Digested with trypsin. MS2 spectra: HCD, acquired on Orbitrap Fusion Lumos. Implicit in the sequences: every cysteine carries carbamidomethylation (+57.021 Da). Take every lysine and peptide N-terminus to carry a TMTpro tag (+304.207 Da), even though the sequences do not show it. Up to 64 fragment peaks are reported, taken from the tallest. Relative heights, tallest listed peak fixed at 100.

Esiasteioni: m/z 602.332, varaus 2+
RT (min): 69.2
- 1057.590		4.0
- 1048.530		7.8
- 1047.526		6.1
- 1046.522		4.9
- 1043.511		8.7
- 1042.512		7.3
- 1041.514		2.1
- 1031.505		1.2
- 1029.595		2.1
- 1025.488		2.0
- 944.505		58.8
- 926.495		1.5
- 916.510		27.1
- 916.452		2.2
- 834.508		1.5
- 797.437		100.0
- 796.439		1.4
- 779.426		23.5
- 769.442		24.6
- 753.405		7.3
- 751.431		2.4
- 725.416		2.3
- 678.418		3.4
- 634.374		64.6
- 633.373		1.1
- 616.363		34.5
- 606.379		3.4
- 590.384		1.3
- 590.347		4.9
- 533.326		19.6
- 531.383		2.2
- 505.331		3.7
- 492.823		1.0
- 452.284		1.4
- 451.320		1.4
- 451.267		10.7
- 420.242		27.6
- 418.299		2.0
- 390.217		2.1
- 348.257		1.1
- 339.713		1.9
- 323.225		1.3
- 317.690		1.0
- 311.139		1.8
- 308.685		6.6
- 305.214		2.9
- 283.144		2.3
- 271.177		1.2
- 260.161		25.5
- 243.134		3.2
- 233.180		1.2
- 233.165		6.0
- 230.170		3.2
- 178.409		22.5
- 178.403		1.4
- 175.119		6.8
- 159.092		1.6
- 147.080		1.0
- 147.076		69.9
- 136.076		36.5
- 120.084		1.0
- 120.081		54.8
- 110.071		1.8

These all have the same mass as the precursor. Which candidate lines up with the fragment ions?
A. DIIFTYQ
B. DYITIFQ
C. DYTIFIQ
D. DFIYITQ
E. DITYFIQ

DITYFIQ, choice E.

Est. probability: 0.99
Peaks accounted for: {"F immonium": 120.081, "Y immonium": 136.076, "y1": 147.076, "y2-NH3": 243.134, "y2": 260.161, "internal-YF-CO": 283.144, "whole tag": 305.214, "internal-YF": 311.139, "b1": 420.242, "a2": 505.331, "b2": 533.326, "a3": 606.379, "b3-H2O": 616.363, "b3": 634.374, "a4": 769.442, "b4-H2O": 779.426, "b4": 797.437, "a5": 916.510, "b5-H2O": 926.495, "b5": 944.505, "a6": 1029.595, "b6": 1057.590}